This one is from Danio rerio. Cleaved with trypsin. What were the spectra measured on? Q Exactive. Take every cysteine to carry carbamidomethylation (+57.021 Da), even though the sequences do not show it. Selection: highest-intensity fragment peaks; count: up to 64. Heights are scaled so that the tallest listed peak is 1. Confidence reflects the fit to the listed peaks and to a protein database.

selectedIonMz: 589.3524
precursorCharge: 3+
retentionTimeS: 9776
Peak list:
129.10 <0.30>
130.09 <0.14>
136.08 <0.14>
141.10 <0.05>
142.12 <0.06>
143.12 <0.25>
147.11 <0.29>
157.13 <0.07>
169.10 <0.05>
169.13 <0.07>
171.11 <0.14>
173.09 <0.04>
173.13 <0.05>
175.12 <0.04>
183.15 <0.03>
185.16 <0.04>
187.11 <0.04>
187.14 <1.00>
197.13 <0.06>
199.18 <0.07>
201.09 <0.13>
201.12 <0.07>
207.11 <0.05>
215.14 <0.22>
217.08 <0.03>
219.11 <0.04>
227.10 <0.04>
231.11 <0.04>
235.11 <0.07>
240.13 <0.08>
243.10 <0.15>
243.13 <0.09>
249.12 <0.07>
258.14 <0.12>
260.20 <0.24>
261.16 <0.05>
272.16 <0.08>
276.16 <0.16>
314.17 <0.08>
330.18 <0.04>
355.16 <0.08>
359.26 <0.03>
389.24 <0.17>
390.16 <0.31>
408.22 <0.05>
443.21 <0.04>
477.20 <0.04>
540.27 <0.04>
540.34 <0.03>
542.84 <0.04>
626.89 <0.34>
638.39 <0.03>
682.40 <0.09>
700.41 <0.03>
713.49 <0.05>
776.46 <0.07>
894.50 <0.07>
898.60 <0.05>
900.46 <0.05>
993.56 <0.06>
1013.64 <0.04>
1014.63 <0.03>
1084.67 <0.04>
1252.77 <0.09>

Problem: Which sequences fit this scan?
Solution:
  TIGIEPAADGKGVVVVLK: almost certain

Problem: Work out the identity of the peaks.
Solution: 129.10 = y1-H2O | 130.09 = y1-NH3 | 141.10 = int(PA-CO) | 143.12 = int(IG-CO) | 147.11 = y1 | 169.10 = int(PA) | 171.11 = int(IG) | 187.14 = a2 | 197.13 = b2-H2O | 215.14 = b2 | 227.10 = int(EP) | 240.13 = int(PAA) | 243.13 = int(IE) | 260.20 = y2 | 272.16 = b3 | 355.16 = int(PAAD) | 359.26 = y3 | 542.84 = y11^2 | 626.89 = y13^2 | 682.40 = y14-H2O^2 | 713.49 = y7 | 776.46 = y16^2 | 898.60 = y9 | 1013.64 = y10 | 1084.67 = y11 | 1252.77 = y13

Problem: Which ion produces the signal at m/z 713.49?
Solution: The m/z 713.49 peak is y7, meaning the last 7 residues (GVVVVLK), charge 1+.